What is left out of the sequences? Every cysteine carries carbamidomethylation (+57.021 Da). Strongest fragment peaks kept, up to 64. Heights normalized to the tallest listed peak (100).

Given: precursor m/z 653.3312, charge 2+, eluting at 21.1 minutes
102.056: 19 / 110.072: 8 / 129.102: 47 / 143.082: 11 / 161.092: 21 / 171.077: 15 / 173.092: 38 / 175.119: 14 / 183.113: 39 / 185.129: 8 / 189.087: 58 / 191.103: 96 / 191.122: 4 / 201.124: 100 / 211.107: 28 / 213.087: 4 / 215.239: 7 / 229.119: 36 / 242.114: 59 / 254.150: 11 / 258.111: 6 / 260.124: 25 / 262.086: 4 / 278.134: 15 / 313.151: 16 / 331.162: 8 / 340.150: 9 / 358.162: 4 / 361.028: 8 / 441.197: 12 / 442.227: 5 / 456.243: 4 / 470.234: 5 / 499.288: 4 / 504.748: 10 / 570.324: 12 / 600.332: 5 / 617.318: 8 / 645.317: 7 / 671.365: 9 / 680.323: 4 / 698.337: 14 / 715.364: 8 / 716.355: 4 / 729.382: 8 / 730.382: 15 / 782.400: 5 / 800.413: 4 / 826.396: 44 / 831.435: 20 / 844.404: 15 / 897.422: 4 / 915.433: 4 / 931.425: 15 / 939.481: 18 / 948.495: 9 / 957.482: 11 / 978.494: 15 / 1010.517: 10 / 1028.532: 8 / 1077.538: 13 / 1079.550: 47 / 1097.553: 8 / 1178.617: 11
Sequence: EVETKEQIASTA
Match probability: 99%
Mods: none
Precursor neutral mass: 1304.648 Da
Peptide ends: one end was not made by the enzyme
Labelled peaks:
| m/z | ion |
|---|---|
| 102.056 | a1 |
| 161.092 | int. ST-CO |
| 171.077 | int. ST-H2O |
| 173.092 | y2-H2O |
| 185.129 | int. IA |
| 189.087 | int. ST |
| 191.103 | y2 |
| 201.124 | a2 |
| 211.107 | b2-H2O |
| 229.119 | b2 |
| 258.111 | int. EQ |
| 260.124 | y3-H2O |
| 278.134 | y3 |
| 331.162 | y4-H2O |
| 340.150 | b3-H2O |
| 358.162 | b3 |
| 441.197 | b4-H2O |
| 442.227 | int. EQIA |
| 470.234 | b8-H2O^2 |
| 499.288 | int. KEQI |
| 698.337 | b6-H2O |
| 716.355 | b6 |
| 826.396 | b7-H2O |
| 844.404 | b7 |
| 939.481 | b8-H2O |
| 948.495 | y9 |
| 957.482 | b8 |
| 1010.517 | b9-H2O |
| 1028.532 | b9 |
| 1077.538 | y10 |
| 1097.553 | b10-H2O |

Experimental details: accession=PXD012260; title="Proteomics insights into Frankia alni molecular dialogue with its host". The sample is from Frankia alni ACN14a. The sample: strain: ACN14a. The protease here was trypsin. The instrument was Q Exactive.